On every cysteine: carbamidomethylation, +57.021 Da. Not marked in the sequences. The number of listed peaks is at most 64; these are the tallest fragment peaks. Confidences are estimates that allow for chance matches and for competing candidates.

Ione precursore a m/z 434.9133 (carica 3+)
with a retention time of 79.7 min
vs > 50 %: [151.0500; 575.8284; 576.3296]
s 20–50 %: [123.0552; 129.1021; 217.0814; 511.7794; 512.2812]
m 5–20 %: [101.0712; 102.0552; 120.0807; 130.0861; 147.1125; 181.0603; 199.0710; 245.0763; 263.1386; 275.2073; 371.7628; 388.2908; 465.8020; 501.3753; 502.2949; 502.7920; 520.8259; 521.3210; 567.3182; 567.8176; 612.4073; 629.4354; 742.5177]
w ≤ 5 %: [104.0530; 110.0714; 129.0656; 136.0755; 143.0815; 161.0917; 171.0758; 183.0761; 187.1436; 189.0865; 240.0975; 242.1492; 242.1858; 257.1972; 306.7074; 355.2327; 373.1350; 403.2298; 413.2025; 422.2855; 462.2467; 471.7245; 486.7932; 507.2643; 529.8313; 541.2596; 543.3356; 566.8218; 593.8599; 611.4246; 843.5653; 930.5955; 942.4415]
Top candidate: DEQSTLQLLKK
Conf.: 99%
Theoretical neutral mass: 1301.7191 Da
Error: -0.8 ppm
Explained intensity: 33%
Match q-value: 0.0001
From protein: Spectrin beta chain, non-erythrocytic 4 (SPTBN4, Q9H254)
Species: Homo sapiens
Precursor neutral mass: 1301.718 Da
Peak annotations: 101.0712 (immonium Q), 102.0552 (immonium E), 129.1021 (y1-H2O+), 130.0861 (y1-NH3+), 147.1125 (y1+), 217.0814 (a2+), 245.0763 (b2+), 257.1972 (y2-H2O+), 275.2073 (y2+), 306.7074 (y5-NH3++), 355.2327 (int LQL), 371.7628 (y6++), 373.1350 (b3+), 388.2908 (y3+), 422.2855 (y7++), 465.8020 (y8++), 501.3753 (y4+), 520.8259 (y9-H2O++), 521.3210 (y9-NH3++), 529.8313 (y9++), 612.4073 (y5-NH3+), 629.4354 (y5+), 742.5177 (y6+), 843.5653 (y7+), 930.5955 (y8+)

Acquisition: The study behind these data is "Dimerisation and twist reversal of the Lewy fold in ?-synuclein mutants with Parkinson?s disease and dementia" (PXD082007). Taxonomy: Homo sapiens. Experimental condition: material: brain; extract: sarkosyl-insoluble fraction; method: label-free LC-MS/MS, Q Exactive Plus. Protease used: trypsin. Ions fragmented via HCD.